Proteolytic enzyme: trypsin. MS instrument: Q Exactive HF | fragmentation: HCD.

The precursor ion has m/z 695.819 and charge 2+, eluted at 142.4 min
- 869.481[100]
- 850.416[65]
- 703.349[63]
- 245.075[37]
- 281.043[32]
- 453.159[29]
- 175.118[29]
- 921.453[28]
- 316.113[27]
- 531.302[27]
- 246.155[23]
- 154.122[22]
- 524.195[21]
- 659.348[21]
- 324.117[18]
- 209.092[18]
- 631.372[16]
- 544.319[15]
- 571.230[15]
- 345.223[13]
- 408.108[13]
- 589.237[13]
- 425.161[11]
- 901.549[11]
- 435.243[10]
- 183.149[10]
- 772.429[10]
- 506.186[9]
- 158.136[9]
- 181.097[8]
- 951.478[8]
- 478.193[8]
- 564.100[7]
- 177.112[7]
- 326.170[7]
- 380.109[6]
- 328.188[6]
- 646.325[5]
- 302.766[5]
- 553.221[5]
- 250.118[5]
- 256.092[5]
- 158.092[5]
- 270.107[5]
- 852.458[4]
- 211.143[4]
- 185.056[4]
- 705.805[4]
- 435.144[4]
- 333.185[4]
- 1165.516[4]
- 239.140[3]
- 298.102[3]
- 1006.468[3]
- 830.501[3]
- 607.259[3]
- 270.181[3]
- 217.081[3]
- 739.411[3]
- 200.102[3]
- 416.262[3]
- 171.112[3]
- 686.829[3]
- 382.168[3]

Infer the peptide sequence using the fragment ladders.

Converting the precursor at m/z 695.819 (2+) to neutral mass gives 1389.623 Da.

y ladder (C-terminus first), start = water + proton (19.018):
y1 175.118: +156.100 = R
y2 246.155: +71.037 = A
y3 345.223: +99.068 = V
y4 531.302: +186.079 = W
y5 646.325: +115.023 = D
y6 703.349: +57.024 = G
y7 850.416: +147.067 = F
y8 921.453: +71.037 = A
y10 1165.516: +244.063 = a gap that could be D + E
Beyond the last y ion, up to the whole peptide (MH+): 225.11 = a gap that could be P + Q

Reading, N- to C-terminus: [gap 225.11][gap 244.063]AFGDWVAR (unresolved stretches are given as masses).

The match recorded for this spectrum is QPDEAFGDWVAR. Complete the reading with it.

QP accounts for the 225.11 gap (calc. 225.111).
DE accounts for the 244.063 gap (calc. 244.070).
The peptide's calculated mass is 1389.631 Da.

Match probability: 0.99
Fragment matches:
  175.118 y1
  246.155 y2
  345.223 y3
  531.302 y4
  646.325 y5
  703.349 y6
  850.416 y7
  921.453 y8
  1165.516 y10
  158.092 y1-NH3
  209.092 b2-NH3
  324.117 b3-NH3
  453.159 b4-NH3
  524.195 b5-NH3
  171.112 internal-VA
  217.081 internal-DE-CO
  245.075 internal-DE
  298.102 internal-DEA-H2O
  316.113 internal-DEA